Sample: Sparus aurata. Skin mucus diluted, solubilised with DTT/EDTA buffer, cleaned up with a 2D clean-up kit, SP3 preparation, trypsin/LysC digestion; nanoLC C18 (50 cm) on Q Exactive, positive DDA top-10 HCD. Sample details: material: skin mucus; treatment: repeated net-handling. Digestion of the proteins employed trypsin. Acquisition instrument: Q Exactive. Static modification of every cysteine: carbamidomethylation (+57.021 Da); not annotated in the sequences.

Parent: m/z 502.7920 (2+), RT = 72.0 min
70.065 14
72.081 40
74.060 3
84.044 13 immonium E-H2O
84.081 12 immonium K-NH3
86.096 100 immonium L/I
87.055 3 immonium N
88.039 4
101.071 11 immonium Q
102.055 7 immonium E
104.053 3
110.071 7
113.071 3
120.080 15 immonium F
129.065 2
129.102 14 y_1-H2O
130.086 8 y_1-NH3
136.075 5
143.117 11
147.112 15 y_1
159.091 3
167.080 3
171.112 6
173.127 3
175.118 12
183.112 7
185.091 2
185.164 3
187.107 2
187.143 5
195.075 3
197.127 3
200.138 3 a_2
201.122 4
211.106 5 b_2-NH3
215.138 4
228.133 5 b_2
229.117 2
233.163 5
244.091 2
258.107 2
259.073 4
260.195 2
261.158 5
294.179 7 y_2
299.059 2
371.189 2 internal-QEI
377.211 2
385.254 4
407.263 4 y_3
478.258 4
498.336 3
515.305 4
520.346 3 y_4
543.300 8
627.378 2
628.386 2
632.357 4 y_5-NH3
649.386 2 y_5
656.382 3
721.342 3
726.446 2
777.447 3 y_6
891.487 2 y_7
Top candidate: LNQEILFK
Confidence in the match: 99%
Other candidates: none
Molecular formula: C47H77N11O13; Intensity explained: 53%; Bonds covered: 7 of 7; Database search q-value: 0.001; Source protein: Complement C3-like (LOC115582832, A0A671XQY0); Order taken from the database: none